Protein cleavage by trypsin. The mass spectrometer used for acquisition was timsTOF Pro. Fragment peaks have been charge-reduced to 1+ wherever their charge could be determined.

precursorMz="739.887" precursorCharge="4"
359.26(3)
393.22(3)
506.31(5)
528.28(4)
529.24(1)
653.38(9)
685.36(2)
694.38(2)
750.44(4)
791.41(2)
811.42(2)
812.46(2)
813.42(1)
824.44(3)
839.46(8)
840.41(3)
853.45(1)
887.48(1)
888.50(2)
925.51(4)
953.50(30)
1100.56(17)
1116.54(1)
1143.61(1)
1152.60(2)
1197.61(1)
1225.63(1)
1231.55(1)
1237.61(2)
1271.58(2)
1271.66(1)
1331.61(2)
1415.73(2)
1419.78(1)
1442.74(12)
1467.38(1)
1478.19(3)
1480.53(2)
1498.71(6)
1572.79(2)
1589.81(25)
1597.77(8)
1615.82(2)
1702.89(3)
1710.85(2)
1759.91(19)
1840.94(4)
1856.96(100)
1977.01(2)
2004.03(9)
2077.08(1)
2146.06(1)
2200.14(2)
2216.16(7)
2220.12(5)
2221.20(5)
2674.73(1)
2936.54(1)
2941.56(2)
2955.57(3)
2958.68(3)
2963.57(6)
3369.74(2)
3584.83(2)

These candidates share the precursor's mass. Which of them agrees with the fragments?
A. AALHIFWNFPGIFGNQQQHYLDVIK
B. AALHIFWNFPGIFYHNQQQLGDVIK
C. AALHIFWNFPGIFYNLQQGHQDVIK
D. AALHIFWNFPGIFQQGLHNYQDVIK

A (AALHIFWNFPGIFGNQQQHYLDVIK). The matched b and y ions number 17 for A, 15 for B, 15 for C and 15 for D.

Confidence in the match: confident
Peak identities:
359.26 → y3+
393.22 → b4+
506.31 → b5+
529.24 → int HYLD
653.38 → b6+
750.44 → y6+
839.46 → b7+
925.51 → a8+
953.50 → b8+
1100.56 → b9+
1143.61 → y9+
1197.61 → b10+
1237.61 → b11-NH3+
1271.66 → y10+
1442.74 → y12+
1572.79 → y13-NH3+
1589.81 → y13+
1702.89 → y14+
1759.91 → y15+
1856.96 → y16+
2004.03 → y17+